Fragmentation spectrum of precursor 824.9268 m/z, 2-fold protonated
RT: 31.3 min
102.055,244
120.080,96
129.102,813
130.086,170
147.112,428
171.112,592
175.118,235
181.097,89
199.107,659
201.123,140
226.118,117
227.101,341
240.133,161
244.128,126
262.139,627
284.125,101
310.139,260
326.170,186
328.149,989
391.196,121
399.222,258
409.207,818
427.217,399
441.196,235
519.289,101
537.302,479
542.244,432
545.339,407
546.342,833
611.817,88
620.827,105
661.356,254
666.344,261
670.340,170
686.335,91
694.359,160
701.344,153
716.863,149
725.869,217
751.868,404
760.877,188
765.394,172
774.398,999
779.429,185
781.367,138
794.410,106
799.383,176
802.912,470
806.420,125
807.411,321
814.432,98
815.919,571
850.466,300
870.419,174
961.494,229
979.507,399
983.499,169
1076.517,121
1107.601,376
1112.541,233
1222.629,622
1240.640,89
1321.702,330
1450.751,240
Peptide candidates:
1. TPEVDKEALEKFDK	very strong
Formula: C73H117N17O26
Calculated monoisotopic mass: 1647.8356 Da
Precursor neutral mass: 1647.839 Da
Order not shown by the fragments: none
Peak annotations:
102.055  E immonium
120.080  F immonium
129.102  y1-H2O
130.086  y1-NH3
147.112  y1
171.112  a2
181.097  b2-H2O
199.107  b2
227.101  int PE
244.128  y2-H2O
262.139  y2
310.139  b3-H2O
326.170  int PEV
328.149  b3
391.196  y3-H2O
399.222  a4
409.207  y3
427.217  b4
441.196  int PEVD
519.289  y4-H2O
537.302  y4
542.244  b5
611.817  y10++
620.827  b11++
661.356  y11++
666.344  y5
670.340  b6
694.359  b12++
716.863  y12-H2O++
725.869  y12++
751.868  b13++
765.394  y13-H2O++
774.398  y13++
779.429  y6
781.367  b7-H2O
799.383  b7
815.919  p-H2O++
850.466  y7
870.419  b8
961.494  y8-H2O
979.507  y8
983.499  b9
1107.601  y9
1112.541  b10
1222.629  y10
1240.640  b11
1321.702  y11
1450.751  y12

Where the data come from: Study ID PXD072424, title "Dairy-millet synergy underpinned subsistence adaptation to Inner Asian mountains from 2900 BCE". Experimental condition: organism: Homo sapiens; material: dental calculus; extract: EDTA demineralization, FASP tryptic digest. The enzyme used for digestion was trypsin. The instrument used was Q Exactive HF.